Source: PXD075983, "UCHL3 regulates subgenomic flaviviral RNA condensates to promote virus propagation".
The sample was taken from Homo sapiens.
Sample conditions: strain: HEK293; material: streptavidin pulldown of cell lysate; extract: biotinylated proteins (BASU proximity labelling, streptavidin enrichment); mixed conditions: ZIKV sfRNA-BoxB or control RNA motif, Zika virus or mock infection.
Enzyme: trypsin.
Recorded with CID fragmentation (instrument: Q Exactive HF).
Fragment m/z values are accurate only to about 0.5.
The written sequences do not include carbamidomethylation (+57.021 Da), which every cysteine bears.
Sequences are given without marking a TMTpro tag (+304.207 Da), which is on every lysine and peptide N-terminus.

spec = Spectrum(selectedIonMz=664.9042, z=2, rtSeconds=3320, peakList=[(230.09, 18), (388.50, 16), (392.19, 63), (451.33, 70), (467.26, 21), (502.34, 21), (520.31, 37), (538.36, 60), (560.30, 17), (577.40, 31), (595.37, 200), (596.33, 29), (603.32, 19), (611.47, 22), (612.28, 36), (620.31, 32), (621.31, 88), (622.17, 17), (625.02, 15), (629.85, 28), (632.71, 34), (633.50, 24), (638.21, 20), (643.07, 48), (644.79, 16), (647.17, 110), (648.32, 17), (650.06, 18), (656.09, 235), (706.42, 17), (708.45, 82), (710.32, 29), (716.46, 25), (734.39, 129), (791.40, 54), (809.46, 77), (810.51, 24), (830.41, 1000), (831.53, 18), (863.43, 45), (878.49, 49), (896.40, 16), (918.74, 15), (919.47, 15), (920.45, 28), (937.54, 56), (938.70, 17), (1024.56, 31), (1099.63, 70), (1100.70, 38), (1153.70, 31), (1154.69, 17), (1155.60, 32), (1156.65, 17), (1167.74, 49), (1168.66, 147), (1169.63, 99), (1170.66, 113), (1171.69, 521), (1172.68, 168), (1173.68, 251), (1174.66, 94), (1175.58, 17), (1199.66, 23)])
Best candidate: SQTLGSK, probability 0.99
Mods: only the fixed ones; Monoisotopic mass: 1327.7957 Da; Bond coverage: 6 of 6; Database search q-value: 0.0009; Protein match: G kinase-anchoring protein 1 (GKAP1, Q5VSY0); Location: 42-48; Protein's organism: Homo sapiens; Precursor neutral mass: 1327.794 Da; Stretches of unproven order: none
Fragment annotation: 656.09 precursor-H2O++ | 595.37 y3 | 734.39 b4 | 621.31 b3 | 708.45 y4 | 809.46 y5 | 451.33 y1 | 392.19 b1 | 538.36 y2 | 937.54 y6 | 791.40 b5 | 878.49 b6 | 577.40 y3-H2O | 596.33 y3 iso1 | 920.45 y6-NH3 | 716.46 b4-H2O | 810.51 y5 iso1 | 502.34 b2-H2O | 603.32 b3-H2O | 622.17 b3 iso1 | 938.70 y6 iso1